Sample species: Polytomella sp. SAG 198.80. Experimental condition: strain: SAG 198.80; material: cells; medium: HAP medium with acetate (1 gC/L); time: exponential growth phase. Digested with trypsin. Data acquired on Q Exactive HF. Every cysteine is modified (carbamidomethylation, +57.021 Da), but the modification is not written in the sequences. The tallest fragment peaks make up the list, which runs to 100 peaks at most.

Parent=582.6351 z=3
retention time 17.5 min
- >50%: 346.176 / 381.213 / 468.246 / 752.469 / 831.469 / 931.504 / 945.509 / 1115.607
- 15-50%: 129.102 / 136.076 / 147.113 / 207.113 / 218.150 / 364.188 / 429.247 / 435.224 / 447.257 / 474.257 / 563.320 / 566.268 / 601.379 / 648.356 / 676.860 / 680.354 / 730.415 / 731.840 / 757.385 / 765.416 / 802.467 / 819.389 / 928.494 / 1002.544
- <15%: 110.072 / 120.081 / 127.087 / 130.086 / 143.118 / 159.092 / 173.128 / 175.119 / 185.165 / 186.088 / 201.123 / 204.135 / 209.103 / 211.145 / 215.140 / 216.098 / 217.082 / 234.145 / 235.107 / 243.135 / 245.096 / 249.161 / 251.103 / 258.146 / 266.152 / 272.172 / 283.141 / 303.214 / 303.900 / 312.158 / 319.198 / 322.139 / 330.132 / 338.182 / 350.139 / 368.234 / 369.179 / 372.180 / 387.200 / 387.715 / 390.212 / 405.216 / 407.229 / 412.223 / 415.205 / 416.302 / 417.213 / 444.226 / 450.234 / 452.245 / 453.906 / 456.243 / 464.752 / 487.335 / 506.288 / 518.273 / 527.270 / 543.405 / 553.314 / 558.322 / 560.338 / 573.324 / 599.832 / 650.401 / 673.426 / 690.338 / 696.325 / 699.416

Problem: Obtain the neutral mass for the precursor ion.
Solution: Computed: 1744.883 Da. Method: (m/z − 1.00728) × 3.

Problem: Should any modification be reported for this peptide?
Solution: Yes, the peptide has oxidation on M6.

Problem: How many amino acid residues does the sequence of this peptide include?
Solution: The peptide is 16 residues long.

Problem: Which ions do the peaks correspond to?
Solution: 175.119 is y1 +R; 303.214 is y2 +K; 416.302 is y3 +L; 487.335 is y4 +A; 601.379 is y5 +N; 730.415 is y6 +E; 831.469 is y7 +T; 945.509 is y8 +N; 1115.607 is y10 +GI; 558.322 is y10²⁺; 680.354 is y12²⁺ +PM[Oxidation]; 765.416 is y14²⁺ +LG; 217.082 is b2 +ES; 407.229 is y7-H2O²⁺; 928.494 is y8-NH3; 464.752 is y8-NH3²⁺; 648.356 is y12-CH4SO²⁺; 312.158 is b3-H2O; 369.179 is b4-H2O; 258.146 is int. SLG

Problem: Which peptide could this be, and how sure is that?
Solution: ESLGPM[Oxidation]GINTENALKR
Certainty: very high

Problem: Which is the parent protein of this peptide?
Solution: OBG-type G domain-containing protein (PPAR00522_LOCUS17505, A0A7S0YNC4, Polytomella parva), residues 526 to 541; number of other genes with the same peptide: 1.

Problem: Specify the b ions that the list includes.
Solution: b2.